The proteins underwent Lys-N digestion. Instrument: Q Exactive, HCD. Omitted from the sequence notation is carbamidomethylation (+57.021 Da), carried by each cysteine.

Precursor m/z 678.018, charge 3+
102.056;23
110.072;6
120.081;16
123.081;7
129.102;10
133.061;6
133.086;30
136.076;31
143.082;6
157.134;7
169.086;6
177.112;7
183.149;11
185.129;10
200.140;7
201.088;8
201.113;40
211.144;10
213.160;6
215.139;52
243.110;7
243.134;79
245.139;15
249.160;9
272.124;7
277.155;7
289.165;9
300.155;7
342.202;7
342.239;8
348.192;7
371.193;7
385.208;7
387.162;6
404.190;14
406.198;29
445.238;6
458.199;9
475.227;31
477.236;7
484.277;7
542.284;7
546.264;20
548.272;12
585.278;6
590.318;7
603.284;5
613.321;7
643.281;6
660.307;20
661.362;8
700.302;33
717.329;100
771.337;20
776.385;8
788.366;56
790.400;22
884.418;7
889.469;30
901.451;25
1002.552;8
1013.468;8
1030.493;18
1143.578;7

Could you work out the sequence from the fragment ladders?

Precursor: m/z 678.018; charge: 3+; neutral mass: 2031.032 Da.

y ladder (C-terminus first), start = water + proton (19.018):
y1 133.061: +114.043 = N
y3 404.190: +271.129 = a mass that would fit D + R
y4 475.227: +71.037 = A
y5 546.264: +71.037 = A
y6 660.307: +114.043 = N
y7 717.329: +57.022 = G
y8 788.366: +71.037 = A
y9 901.451: +113.085 = L/I
y10 1030.493: +129.042 = E
y11 1143.578: +113.085 = L/I
Subtract the last y ion from the whole peptide (MH+): 888.46 = an unassigned stretch

Starting from a proton (1.007), the b series reads from the N-terminus:
b2 243.134: +242.127 = a mass that would fit E + L/I, or K + N
b3 406.198: +163.064 = Y
b5 590.318: +184.120 = a mass that would fit A + L/I
b6 661.362: +71.044 = A
b7 790.400: +129.038 = E
b8 889.469: +99.069 = V
b9 1002.552: +113.083 = L/I

Sequence with mass gaps: [gap 242.127]Y[gap 184.120]AEVLELAGNAA[gap 271.129]N. Read L as L or I.

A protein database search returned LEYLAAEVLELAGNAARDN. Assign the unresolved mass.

242.127: LE, 242.127 by calculation
184.120: LA, 184.121 by calculation
271.129: RD, 271.128 by calculation
Calculated mass 2031.027 Da; observed 2031.032 Da.

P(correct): 99%
Assignments: y1 (133.061) | y3 (404.190) | y4 (475.227) | y5 (546.264) | y6 (660.307) | y7 (717.329) | y8 (788.366) | y9 (901.451) | y10 (1030.493) | y11 (1143.578) | b2 (243.134) | b3 (406.198) | b5 (590.318) | b6 (661.362) | b7 (790.400) | b8 (889.469) | b9 (1002.552) | y3-NH3 (387.162) | y4-NH3 (458.199) | y6-NH3 (643.281) | y7-NH3 (700.302) | y8-NH3 (771.337) | y9-NH3 (884.418) | y10-NH3 (1013.468) | a2 (215.139) | int AA (143.082) | int LA-CO (157.134) | int LA (185.129) | int AE (201.088) | int VL (213.160) | int AGN (243.110) | int YL-CO (249.160) | int AAE (272.124) | int YL (277.155) | int AEV (300.155) | int EVL (342.202) | int YLA (348.192) | int AAEV (371.193) | int LAAE (385.208) | int EYLA (477.236) | imm(E) (102.056) | imm(Y) (136.076)